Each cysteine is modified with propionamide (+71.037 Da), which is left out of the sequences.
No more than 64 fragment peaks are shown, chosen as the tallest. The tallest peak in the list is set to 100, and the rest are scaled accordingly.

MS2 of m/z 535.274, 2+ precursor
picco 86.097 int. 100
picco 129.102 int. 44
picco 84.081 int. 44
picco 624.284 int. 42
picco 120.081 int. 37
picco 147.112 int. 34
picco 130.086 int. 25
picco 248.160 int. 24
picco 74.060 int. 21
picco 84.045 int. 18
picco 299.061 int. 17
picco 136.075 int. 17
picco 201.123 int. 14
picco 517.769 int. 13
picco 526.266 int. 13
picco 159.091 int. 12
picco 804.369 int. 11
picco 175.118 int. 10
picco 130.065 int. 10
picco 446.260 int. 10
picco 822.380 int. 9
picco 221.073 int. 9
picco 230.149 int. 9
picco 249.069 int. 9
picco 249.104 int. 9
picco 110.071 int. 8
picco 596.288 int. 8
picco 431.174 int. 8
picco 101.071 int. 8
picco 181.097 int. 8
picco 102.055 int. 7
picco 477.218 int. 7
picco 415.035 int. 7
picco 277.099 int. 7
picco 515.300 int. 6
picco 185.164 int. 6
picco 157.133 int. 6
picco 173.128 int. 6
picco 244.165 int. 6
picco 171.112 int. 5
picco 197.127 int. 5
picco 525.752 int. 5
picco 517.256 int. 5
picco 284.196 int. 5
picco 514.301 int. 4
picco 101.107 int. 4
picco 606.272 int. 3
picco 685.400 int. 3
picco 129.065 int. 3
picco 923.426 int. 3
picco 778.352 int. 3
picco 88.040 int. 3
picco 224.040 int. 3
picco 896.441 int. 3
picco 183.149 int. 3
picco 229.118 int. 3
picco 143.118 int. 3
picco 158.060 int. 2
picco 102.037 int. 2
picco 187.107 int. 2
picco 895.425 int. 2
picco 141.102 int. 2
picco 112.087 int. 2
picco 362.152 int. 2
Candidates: none found

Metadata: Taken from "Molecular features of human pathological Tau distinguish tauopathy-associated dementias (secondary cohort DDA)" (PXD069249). Sample organism: Homo sapiens. Sample conditions: material: brain tissue, Brodmann area 39; extract: sarkosyl-insoluble fraction; clinical group: Pick's disease. Enzyme used for proteolysis: trypsin. Mass spectrometer Q Exactive HF, fragmentation HCD.